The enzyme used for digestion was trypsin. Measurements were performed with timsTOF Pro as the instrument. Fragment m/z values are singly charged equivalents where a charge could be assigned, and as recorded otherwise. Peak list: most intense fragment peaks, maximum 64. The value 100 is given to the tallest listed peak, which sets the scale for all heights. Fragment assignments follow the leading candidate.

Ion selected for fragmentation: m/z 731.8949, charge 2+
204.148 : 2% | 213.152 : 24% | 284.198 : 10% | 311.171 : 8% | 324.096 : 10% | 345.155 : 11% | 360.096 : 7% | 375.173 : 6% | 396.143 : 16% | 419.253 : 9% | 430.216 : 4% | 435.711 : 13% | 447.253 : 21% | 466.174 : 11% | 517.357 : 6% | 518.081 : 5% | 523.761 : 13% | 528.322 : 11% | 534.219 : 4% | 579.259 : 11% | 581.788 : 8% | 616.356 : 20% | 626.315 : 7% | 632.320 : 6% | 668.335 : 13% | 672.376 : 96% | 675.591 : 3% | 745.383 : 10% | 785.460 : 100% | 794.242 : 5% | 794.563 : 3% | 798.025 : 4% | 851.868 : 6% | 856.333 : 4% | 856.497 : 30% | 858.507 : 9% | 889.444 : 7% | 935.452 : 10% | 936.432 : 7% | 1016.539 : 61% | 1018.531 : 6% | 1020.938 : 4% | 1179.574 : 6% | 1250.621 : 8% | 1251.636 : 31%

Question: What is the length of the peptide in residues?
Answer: Number of residues: 13.

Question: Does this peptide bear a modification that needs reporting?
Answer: Modified: yes (carbamidomethylation on C5).

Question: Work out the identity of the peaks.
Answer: b3 at 284.198, C(+57.02)AL internal at 345.155, b4 at 447.253, AYC(+57.02)A internal at 466.174, y4 at 528.322, y10-NH3++ at 581.788, y6 at 672.376, y7 at 785.460, y8 at 856.497, b9 at 935.452, y9 at 1016.539, y10 at 1179.574, y11 at 1250.621

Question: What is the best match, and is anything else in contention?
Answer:
1) LVAYC(+57.02)ALGSQRPK | 99%

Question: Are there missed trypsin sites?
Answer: No, none.

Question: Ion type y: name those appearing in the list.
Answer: y4, y6, y7, y8, y9, y10 and y11.